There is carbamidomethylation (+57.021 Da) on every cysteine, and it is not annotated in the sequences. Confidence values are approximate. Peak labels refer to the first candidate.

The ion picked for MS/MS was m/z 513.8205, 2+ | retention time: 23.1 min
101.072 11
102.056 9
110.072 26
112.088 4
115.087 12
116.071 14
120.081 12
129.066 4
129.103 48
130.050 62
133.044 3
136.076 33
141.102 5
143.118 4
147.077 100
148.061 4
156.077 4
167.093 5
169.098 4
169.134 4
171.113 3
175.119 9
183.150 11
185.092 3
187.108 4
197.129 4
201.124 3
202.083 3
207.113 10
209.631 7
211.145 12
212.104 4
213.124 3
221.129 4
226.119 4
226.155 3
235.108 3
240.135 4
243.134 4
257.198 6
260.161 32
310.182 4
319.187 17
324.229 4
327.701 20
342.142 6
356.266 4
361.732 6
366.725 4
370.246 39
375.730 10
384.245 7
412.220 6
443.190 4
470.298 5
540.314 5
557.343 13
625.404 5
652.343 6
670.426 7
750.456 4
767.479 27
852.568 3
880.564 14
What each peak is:
- 147.077: y1
- 260.161: y2
- 470.298: y4
- 257.198: b2
- 356.266: b3
- 557.343: b5
- 327.701: b6++
- 767.479: b7
- 384.245: b7++
- 880.564: b8
- 129.066: y1-H2O
- 130.050: y1-NH3
- 243.134: y2-NH3
- 540.314: b5-NH3
- 319.187: b6-NH3++
- 750.456: b7-NH3
- 375.730: b7-NH3++
- 852.568: a8
- 169.098: int(VS-H2O)
- 183.150: int(PL-CO)
- 187.108: int(VS)
- 202.083: int(SN)
- 211.145: int(PL)
- 212.104: int(NP)
- 324.229: int(PLI)
- 412.220: int(SNPL)
- 101.072: imm. Q
Best candidate: KKVSNPLIQ - 99%
Molecular formula: C46H83N13O13
Intensity explained: 55%
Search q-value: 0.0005
Observed mass: 1025.626 Da
Specificity: one end was not made by the enzyme
Order not shown by the fragments: S4-N5

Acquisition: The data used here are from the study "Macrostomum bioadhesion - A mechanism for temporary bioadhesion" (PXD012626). Organism: Macrostomum lignano. Recorded for this sample: strain: DV1; material: tail tissue; extract: deglycosylated. Protein cleavage by Lys-N. The mass spectrometer used was Q Exactive, with HCD as the fragmentation method.